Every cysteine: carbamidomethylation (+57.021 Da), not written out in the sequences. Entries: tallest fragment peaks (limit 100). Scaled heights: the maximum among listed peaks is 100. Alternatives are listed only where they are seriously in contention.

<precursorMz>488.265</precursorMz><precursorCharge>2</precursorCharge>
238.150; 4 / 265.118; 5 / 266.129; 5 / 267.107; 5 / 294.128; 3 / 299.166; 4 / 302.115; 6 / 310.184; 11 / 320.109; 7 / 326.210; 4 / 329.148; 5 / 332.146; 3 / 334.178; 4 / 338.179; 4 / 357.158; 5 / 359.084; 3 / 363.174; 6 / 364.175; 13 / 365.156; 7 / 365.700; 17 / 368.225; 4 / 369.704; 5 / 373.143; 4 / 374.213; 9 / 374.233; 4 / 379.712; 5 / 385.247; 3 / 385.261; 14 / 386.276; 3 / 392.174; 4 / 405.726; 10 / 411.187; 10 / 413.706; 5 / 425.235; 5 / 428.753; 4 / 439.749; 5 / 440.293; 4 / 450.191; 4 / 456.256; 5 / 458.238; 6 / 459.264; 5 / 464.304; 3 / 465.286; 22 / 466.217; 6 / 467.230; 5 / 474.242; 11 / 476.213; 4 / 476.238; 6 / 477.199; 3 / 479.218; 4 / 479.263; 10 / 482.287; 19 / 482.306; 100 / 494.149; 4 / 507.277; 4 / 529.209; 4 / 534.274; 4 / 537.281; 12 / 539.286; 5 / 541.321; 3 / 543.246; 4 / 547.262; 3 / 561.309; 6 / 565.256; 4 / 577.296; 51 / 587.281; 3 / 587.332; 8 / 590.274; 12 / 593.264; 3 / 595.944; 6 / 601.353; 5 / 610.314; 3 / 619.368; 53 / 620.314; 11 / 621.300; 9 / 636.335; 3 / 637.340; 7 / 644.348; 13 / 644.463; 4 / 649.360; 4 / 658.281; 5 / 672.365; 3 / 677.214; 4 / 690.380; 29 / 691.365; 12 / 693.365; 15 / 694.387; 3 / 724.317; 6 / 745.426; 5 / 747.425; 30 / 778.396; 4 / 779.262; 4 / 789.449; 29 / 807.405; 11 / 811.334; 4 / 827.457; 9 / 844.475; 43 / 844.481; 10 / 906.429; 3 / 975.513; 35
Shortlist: {"MPQHPPLR": "high"}
Mods: none
Monoisotopic mass: 974.5120 Da
Source protein: Prolyl 4-hydroxylase, alpha subunit (CCNA_02912, A0A0H3CBT9)
Location: 1-8
Precursor neutral mass: 974.515 Da
Peaks accounted for: 310.184 -> y5 2+ | 357.158 -> b3 | 363.174 -> int. PQH | 365.700 -> y6-NH3 2+ | 368.225 -> y3-NH3 | 374.213 -> y6 2+ | 385.261 -> y3 | 465.286 -> y4-NH3 | 476.213 -> b4-H2O | 477.199 -> b4-NH3 | 479.263 -> precursor-H2O 2+ | 482.306 -> y4 | 619.368 -> y5 | 747.425 -> y6 | 827.457 -> y7-NH3 | 844.481 -> y7 | 975.513 -> precursor

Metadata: The origin of the sample is Caulobacter vibrioides NA1000. The sample: strain: NA1000; material: whole cells. The enzyme used for digestion was trypsin. The instrument used was timsTOF Pro.